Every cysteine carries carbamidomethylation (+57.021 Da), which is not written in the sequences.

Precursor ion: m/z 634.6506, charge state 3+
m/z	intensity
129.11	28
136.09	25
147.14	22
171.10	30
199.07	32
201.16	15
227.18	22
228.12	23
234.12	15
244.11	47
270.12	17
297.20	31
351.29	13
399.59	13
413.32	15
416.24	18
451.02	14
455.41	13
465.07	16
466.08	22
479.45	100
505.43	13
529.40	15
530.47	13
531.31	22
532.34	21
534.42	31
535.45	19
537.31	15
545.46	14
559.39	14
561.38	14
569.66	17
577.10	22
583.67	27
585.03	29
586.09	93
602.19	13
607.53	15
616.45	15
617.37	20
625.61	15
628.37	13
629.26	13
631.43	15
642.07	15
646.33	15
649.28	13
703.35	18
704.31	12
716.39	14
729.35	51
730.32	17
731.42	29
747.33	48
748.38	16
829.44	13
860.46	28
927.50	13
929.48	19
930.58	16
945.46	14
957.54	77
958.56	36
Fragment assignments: 147.14 = y1, 545.46 = y5, 731.42 = y7, 860.46 = y8, 957.54 = y9, 479.45 = y9 2+, 228.12 = b2, 646.33 = b6, 747.33 = b7, 945.46 = b9, 586.09 = b11 2+, 297.20 = b3-H3PO4, 729.35 = b7-H2O, 537.31 = b11-H3PO4 2+, 716.39 = b15-H3PO4 2+, 129.11 = a1 or y1-H2O, 602.19 = parent-H3PO4 3+, 748.38 = b7 isotope, 958.56 = y9 isotope
Proposed peptides:
1. RAS[Phospho]PPGTPTPEADATLLK, 95%
PTMs: phosphorylation on S3
Formula: C79H133N22O30P
Share of listed intensity explained: 45%
Bonds covered: 8 of 17
Protein match: GTP-binding protein REM 2 (REM2, Q8IYK8)
Residues: 25-42
Precursor neutral mass: 1900.930 Da
Residues whose order the peaks leave open: R1-A2, S3-G6, P8-T9, A12-D13, A14-L17

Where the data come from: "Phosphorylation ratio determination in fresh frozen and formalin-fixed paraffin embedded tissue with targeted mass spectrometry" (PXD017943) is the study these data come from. Sampled organism(s): Homo sapiens. Recorded for this sample: material: fresh frozen brain tissue; clinical group: normal brain. The instrument in this experiment was Orbitrap Fusion Lumos. The fragment scans are low resolution (about ±0.5 m/z).